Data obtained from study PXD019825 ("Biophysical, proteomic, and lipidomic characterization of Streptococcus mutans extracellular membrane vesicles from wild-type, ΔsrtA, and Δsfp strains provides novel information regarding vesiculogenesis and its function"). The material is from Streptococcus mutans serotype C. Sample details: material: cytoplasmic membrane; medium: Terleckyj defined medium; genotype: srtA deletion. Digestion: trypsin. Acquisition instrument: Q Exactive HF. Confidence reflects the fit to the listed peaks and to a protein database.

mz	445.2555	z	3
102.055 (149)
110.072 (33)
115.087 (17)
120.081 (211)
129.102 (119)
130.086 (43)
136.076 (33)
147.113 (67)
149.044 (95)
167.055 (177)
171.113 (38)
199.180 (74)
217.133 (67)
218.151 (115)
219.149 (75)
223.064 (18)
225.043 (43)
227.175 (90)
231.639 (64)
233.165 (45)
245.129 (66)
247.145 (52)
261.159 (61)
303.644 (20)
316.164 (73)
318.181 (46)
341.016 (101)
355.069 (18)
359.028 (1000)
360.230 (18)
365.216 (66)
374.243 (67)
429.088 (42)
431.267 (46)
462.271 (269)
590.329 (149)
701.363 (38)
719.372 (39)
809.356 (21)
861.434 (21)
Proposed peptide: ILFVAAEGAPFAK
Reliability: 99%
Modifications: none
Calculated mass: 1332.7442 Da
Mass error: +0.4 ppm
Bond coverage: 8 of 12
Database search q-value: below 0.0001
Annotated peaks:
102.055 (149) [imm. E]
110.072 (33) [n/a]
115.087 (17) [n/a]
120.081 (211) [imm. F]
129.102 (119) [y1-H2O]
130.086 (43) [y1-NH3]
136.076 (33) [n/a]
147.113 (67) [y1]
149.044 (95) [n/a]
167.055 (177) [n/a]
171.113 (38) [n/a]
199.180 (74) [a2]
217.133 (67) [n/a]
218.151 (115) [y2]
219.149 (75) [n/a]
223.064 (18) [n/a]
225.043 (43) [n/a]
227.175 (90) [b2]
231.639 (64) [y4 2+]
233.165 (45) [n/a]
245.129 (66) [n/a]
247.145 (52) [n/a]
261.159 (61) [n/a]
303.644 (20) [n/a]
316.164 (73) [APF internal]
318.181 (46) [FVA internal]
341.016 (101) [n/a]
355.069 (18) [n/a]
359.028 (1000) [n/a]
360.230 (18) [LFV internal]
365.216 (66) [y3]
374.243 (67) [b3]
429.088 (42) [n/a]
431.267 (46) [LFVA internal]
462.271 (269) [y4]
590.329 (149) [y6]
701.363 (38) [y7-H2O]
719.372 (39) [y7]
809.356 (21) [n/a]
861.434 (21) [n/a]